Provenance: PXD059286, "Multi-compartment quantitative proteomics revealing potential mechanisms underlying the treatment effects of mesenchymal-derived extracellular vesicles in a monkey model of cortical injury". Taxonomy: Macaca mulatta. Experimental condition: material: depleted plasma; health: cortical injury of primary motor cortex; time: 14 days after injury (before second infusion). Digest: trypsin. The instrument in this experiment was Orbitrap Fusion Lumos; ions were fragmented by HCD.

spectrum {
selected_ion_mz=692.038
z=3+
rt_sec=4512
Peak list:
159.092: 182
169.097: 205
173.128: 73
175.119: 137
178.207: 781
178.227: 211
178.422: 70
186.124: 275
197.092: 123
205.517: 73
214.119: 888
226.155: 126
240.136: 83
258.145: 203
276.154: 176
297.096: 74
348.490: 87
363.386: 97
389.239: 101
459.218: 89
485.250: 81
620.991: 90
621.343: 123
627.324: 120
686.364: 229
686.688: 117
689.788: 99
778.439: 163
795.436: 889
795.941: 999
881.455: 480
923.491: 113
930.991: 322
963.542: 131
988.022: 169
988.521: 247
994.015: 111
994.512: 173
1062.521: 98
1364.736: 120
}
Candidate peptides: {"VNVGDPKSQWGKEFLIEK": 0.99}
Theoretical neutral mass: 2073.0895 Da
Backbone bonds with an ion: 9 of 17
Precursor neutral mass: 2073.092 Da
Stretches of unproven order: G4-D5, P6-K7, S8-W10, G11-K12, E13-L15, E17-K18
Fragment annotation: 276.15 is y2, 389.24 is y3, 778.44 is y6, 963.54 is y8, 1364.74 is y11, 795.44 is y13^2, 881.46 is y15^2, 930.99 is y16^2, 988.02 is y17^2, 214.12 is b2, 258.15 is y2-H2O, 197.09 is b2-NH3, 186.12 is a2, 686.36 is parent-NH3^3, 226.16 is internal PK, 627.32 is internal PKSQW, 159.09 is imm W, 795.94 is y13^2 isotope, 988.52 is y17^2 isotope